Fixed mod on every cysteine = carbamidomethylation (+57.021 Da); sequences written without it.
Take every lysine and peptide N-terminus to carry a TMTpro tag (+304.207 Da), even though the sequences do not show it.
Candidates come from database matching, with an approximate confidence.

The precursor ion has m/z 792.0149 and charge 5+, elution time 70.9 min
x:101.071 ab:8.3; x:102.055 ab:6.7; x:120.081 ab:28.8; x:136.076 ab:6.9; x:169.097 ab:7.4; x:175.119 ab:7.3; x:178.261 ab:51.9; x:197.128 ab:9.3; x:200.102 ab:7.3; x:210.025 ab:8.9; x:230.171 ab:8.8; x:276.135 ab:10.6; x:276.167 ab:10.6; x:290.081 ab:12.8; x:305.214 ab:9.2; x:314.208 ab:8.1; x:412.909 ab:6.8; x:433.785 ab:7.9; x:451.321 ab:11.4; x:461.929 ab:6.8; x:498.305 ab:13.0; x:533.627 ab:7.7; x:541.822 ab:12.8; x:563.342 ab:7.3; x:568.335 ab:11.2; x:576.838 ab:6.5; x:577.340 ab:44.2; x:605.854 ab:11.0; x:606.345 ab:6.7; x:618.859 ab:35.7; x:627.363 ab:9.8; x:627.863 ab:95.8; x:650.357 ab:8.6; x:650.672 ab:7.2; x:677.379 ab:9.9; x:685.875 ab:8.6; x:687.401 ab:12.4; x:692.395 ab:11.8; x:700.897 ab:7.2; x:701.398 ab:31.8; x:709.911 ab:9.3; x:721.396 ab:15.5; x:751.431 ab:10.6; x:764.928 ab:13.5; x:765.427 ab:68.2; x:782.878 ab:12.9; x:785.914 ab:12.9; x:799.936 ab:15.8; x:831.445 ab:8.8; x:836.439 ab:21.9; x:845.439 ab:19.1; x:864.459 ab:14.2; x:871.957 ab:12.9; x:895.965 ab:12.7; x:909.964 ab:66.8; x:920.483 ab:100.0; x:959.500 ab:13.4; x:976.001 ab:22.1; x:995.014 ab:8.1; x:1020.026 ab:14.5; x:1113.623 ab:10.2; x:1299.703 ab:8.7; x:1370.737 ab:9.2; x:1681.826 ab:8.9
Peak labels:
920.483	y13^2
627.863	b6^2
765.427	b8^2
909.964	b10^2
577.340	b5^2
618.859	b6-H2O^2
701.398	b7^2
120.081	imm F
976.001	y14-NH3^2
836.439	y11^2
845.439	b9^2
721.396	y9^2
1020.026	y15^2
959.500	b11^2
498.305	b3^2
785.914	y10^2
871.957	y12^2
290.081	int CE
541.822	b4^2
692.395	b7-H2O^2
568.335	b5-H2O^2
276.135	int FQ
276.167	y2
1113.623	y6
305.214	cleaved tag
1370.737	y8
1299.703	y7
650.357	y7^2
685.875	y8^2
101.071	imm Q
995.014	b12^2
433.785	b2^2
169.097	int PA
175.119	y1
200.102	int AQ
102.055	imm E
Matches:
1. EKESATFQCEVAQPATEAAWFKEETR (0.99)
PTMs: only the fixed ones
Formula: C156[13C]21H274N38[15N]6O55S
Monoisotopic mass: 3955.0244 Da
Cleavages seen: 21 of 25
Source protein: Obscurin (Obscn, A2AAJ9)
Stretches of unproven order: E1-K2, F21-E24

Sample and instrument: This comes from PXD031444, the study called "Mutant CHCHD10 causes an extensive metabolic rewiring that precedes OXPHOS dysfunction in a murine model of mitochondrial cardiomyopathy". Sample origin: Mus musculus. Sample conditions: material: heart. Peptides were produced with trypsin as the protease. The measurements used Orbitrap Fusion Lumos as the mass spectrometer and HCD for fragmentation.